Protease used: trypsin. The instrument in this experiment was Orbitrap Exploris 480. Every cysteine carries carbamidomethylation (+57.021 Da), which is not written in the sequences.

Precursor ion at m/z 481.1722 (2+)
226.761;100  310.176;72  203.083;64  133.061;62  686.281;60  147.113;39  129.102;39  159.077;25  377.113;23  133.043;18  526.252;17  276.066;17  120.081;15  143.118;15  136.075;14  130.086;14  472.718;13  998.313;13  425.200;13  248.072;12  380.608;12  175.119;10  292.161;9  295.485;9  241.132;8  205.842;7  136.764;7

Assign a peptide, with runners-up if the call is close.
DCCTDYK, near certain

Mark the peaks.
{"y2": 310.176, "y5": 686.281, "y1": 147.113, "y1-H2O": 129.102, "int(CTD)": 377.113, "imm C(cam)": 133.043, "y4": 526.252, "b2": 276.066, "imm Y": 136.075, "y1-NH3": 130.086, "y3": 425.200, "a2": 248.072}

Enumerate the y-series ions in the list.
y1, y2, y3, y4 and y5.

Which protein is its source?
BATXPDE1 (A0A1L8D6B7, Bothrops atrox), residues 63 to 69.

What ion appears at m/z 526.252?
mz=526.252; ion=y4; description=the last 4 residues (TDYK), charge 1+

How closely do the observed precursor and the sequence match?
The calculated m/z comes out at 481.1731, for an error of -1.9 ppm.